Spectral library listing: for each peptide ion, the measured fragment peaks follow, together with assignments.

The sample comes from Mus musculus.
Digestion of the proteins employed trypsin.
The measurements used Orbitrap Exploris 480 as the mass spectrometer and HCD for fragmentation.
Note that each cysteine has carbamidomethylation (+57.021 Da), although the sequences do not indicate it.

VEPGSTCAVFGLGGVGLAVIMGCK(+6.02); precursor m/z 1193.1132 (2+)
110.072 677
120.081 541 [immonium F]
123.092 100
129.103 559
136.076 553
138.055 137
140.119 223
155.082 97 [int PG]
167.118 130
170.093 113
200.140 174
201.124 138 [a2]
212.103 244
223.156 107
224.104 92 [int PGS-H2O]
228.134 186 [int GLG]
229.118 132 [b2]
242.115 208 [int PGS]
251.150 104
283.144 108
313.163 186 [y2]
325.152 189
331.145 103 [int CAV]
343.162 177 [int PGST]
370.186 485 [y3]
483.215 112 [y4-H2O]
501.226 793 [y4]
503.196 163 [int PGSTC]
538.209 102
546.233 112
556.217 182
571.327 257
574.230 496 [int PGSTCA]
614.312 788 [y5]
637.274 92
645.304 294
655.287 163
673.298 843
713.383 373 [y6]
784.433 335
792.374 124
802.344 279 [b8]
820.366 277
871.513 117
877.389 126
897.509 114 [y8]
901.414 225 [b9]
954.523 727 [y9]
962.480 120
990.475 208
1048.487 111 [b10]
1053.592 154 [y10]
1070.547 131 [y22-NH3++]
1079.061 529 [y22++]
1110.611 280 [y11]
1167.634 1000 [y12]
1177.598 107
1203.598 121
1280.717 233 [y13]
1337.739 934 [y14]
1484.813 989 [y15]
1487.788 138
1583.865 259 [y16]
1654.924 134 [y17]
Certainty: high

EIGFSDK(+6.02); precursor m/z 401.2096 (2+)
119.070 12
120.081 142 [immonium F]
126.091 12
129.055 11
129.066 52
131.070 14
133.086 1000
135.122 52 [y1-H2O]
136.076 134
136.107 39 [y1-NH3]
145.086 326
147.044 12
151.097 130
153.133 94 [y1]
163.096 58
173.129 12
175.119 15
177.115 101
181.098 15
189.112 40
195.123 115
195.144 11
197.128 212
205.097 32
207.123 52
215.139 120 [a2]
225.123 38 [b2-H2O]
239.148 50
251.149 33
268.160 51 [y2]
292.128 16 [int GFS]
337.182 16 [y3-H2O]
353.185 12
355.191 162 [y3]
357.211 20
502.261 26 [y4]
507.363 12
531.354 10
559.171 10
559.282 272 [y5]
573.372 29
618.396 25
635.414 15
646.374 14
Certainty: high